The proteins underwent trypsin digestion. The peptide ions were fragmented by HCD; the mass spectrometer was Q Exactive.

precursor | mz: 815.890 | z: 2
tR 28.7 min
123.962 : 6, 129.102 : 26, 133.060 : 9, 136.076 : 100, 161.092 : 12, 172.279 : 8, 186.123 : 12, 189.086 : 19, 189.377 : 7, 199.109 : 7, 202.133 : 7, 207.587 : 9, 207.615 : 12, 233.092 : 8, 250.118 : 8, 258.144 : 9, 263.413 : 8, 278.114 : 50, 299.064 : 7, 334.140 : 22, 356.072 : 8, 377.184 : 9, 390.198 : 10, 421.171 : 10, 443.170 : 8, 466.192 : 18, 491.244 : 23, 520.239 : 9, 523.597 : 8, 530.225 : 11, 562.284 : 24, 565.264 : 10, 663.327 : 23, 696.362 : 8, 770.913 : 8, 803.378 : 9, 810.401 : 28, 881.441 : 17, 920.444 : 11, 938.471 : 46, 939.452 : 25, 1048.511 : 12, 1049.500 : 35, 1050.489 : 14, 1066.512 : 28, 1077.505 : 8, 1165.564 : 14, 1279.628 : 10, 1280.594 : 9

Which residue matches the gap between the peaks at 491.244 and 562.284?
The interval measures 71.040 and matches alanine (A), residue mass 71.037.

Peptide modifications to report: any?
No, none to report.

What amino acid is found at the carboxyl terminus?
It is lysine (K).

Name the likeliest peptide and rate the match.
STYNVQGAFTATNEK
Confidence in the match: 0.99

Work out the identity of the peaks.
[(390.198, "y3"), (491.244, "y4"), (562.284, "y5"), (663.327, "y6"), (810.401, "y7"), (881.441, "y8"), (938.471, "y9"), (1066.512, "y10"), (1165.564, "y11"), (1279.628, "y12"), (189.086, "b2"), (466.192, "b4"), (565.264, "b5"), (129.102, "y1-18"), (258.144, "y2-18"), (920.444, "y9-18"), (1048.511, "y10-18"), (1049.500, "y10-17"), (334.140, "b3-18"), (803.378, "b8-18"), (161.092, "a2"), (250.118, "int. YN-28"), (278.114, "int. YN"), (377.184, "int. YNV"), (136.076, "imm. Y")]

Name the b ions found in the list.
b2, b4 and b5.

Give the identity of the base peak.
The annotation at m/z 136.076 is imm. Y, which stands for the immonium ion of tyrosine.